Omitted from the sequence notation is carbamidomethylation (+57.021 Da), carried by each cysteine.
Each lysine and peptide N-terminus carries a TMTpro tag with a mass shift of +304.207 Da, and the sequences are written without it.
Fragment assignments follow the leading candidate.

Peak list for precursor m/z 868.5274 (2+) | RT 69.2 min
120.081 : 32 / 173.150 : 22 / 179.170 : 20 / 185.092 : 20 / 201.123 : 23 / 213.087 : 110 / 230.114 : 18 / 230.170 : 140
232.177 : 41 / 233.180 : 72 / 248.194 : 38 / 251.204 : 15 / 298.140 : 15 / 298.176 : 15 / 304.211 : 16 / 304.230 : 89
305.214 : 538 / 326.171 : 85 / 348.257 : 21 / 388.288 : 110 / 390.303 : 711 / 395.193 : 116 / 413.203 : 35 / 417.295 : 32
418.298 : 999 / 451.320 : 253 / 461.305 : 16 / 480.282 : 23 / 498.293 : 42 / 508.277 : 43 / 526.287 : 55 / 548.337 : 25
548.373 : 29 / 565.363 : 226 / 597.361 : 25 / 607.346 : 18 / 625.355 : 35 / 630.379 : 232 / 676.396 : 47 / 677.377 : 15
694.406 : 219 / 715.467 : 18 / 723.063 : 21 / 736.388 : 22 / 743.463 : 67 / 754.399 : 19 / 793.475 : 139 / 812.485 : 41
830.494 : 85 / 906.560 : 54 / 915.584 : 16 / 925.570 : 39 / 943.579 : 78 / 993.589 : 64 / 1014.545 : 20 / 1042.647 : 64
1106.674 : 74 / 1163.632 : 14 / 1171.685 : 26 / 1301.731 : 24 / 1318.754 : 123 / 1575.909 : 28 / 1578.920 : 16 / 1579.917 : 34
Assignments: y1 (451.320), y2 (565.363), y3 (694.406), y4 (793.475), y5 (906.560), y6 (993.589), y7 (1106.674), y9 (1318.754), b1 (418.298), b3 (630.379), b4 (743.463), b5 (830.494), b6 (943.579), b7 (1042.647), b8 (1171.685), y2-NH3 (548.337), y3-H2O (676.396), y3-NH3 (677.377), y9-NH3 (1301.731), b5-H2O (812.485), b6-H2O (925.570), a1 (390.303), a4 (715.467), a6 (915.584), internal PD-CO (185.092), internal LS (201.123), internal PD (213.087), internal PDL (326.171), internal PDLS (413.203), internal PDLSL (526.287), internal PDLSLV (625.355), tag ion (305.214)
Hits:
  LPDLSLVENK [near certain]
Chemical formula: C66[13C]14H136N14[15N]4O23
Precursor mass error: +1.5 ppm
Explained intensity: 79%
Source protein: Proline-rich coiled-coil 2C (Prrc2c, A0ABK0LXS5)
Position in protein: 2065-2074
Residues the ladder does not order: P2-D3

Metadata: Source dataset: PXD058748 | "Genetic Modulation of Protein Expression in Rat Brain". Organism: Rattus norvegicus. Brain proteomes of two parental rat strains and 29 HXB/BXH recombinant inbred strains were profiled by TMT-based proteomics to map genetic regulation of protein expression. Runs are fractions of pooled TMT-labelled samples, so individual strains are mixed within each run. Sample conditions: material: whole brain. enzyme=trypsin. Instrument: Orbitrap Fusion; fragmentation: HCD.